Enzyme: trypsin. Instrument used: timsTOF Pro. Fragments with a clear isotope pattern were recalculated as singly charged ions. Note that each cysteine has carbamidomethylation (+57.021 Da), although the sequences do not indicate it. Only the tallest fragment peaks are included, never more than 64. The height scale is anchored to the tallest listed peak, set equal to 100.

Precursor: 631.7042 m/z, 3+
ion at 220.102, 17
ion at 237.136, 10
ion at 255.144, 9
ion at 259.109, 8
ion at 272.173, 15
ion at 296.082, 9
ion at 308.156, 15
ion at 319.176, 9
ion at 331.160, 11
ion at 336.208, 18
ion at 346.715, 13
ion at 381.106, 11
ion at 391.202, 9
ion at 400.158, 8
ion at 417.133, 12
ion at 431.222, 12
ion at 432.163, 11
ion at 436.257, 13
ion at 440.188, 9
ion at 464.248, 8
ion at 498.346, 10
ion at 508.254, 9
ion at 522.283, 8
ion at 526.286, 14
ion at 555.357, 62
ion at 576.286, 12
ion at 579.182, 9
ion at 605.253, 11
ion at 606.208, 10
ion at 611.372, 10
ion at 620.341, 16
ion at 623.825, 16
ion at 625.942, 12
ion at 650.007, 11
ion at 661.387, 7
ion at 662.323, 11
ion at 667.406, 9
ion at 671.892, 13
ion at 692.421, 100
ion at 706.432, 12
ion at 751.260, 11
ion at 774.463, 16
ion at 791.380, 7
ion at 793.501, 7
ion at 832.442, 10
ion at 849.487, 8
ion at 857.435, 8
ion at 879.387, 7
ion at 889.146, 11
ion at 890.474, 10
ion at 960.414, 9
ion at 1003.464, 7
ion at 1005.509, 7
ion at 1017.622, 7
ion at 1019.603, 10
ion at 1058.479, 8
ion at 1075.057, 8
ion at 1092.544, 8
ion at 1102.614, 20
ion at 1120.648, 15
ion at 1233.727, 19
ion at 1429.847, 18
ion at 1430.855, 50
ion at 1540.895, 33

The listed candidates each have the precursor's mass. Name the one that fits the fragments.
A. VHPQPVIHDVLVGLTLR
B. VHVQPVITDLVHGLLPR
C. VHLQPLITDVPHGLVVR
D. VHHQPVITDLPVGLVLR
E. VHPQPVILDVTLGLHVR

Answer B: VHVQPVITDLVHGLLPR. Count the b and y ions that match: 1 for A, 12 for B, 1 for C, 1 for D and 1 for E.

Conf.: very high
Peak labels:
237.136 b2
255.144 y2-17
272.173 y2
336.208 b3
346.715 y6(2+)
498.346 y4
526.286 internal-PVITD
555.357 y5
692.421 y6
706.432 y13-18(2+)
774.463 y7-17
1019.603 y9
1102.614 b10
1120.648 y10
1233.727 y11
1429.847 y13
1540.895 y14-17